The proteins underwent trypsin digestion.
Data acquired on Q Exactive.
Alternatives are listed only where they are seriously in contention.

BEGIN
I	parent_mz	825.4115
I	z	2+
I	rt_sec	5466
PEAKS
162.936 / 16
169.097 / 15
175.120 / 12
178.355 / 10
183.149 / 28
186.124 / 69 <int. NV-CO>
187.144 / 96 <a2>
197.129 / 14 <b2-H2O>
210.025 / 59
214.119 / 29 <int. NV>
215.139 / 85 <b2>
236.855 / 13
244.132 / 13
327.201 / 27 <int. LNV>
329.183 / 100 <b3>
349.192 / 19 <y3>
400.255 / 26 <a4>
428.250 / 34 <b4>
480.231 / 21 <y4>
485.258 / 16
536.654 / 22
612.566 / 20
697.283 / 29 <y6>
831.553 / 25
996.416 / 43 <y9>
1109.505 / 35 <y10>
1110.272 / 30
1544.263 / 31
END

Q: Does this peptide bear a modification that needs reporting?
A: Yes, it bears carbamidomethylation on C11.

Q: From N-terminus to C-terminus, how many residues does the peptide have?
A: Peptide length = 15 residues.

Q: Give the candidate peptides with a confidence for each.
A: TLNVLINNAGC[+57.0215]MMAK
Chance of being right: 99%

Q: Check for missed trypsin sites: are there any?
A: None were missed.

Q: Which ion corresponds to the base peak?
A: Ion b3 is the peak at m/z 329.183: the first 3 residues (TLN), charge 1+.